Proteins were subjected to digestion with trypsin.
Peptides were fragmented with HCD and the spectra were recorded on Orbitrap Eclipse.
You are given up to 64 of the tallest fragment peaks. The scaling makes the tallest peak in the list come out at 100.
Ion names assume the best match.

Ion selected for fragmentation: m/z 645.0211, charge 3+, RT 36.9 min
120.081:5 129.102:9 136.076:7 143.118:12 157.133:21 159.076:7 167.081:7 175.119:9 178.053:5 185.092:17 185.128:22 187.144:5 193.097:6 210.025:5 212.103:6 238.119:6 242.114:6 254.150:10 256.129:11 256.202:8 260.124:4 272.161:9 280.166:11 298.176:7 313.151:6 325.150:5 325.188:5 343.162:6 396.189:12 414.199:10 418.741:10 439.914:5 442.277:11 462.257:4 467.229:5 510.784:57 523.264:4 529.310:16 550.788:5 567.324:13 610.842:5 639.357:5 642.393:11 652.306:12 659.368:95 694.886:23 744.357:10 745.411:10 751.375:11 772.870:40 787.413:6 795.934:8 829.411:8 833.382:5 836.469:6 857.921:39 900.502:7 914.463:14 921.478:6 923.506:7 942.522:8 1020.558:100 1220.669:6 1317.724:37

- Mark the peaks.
  y1 +R 175.12
y4 +PGL 442.28
y5 +S 529.31
y6 +L 642.39
y7 +H(+57.02) 836.47
y7^2 418.74
y8 +S 923.51
y8^2 462.26
y9 +P 1020.56
y9^2 510.78
y10^2 +I 567.32
y11 +S 1220.67
y11^2 610.84
y12 +P 1317.72
y12^2 659.37
y13^2 +A 694.89
y14^2 +T 745.41
y15^2 +T 795.93
b2 +IA 185.13
b3 +S 272.16
y15-17^2 787.41
b3-18 254.15
b4-18 325.19
a2 157.13
AS internal 159.08
PS-18 internal 167.08
PS internal 185.09
APS-18 internal 238.12
SPG internal 242.11
APS internal 256.13
SAT internal 260.12
PSI-18 internal 280.17
PSI internal 298.18

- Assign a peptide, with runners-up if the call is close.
  IASATTAPSIPSH(+57.02)LSPGLR [0.90]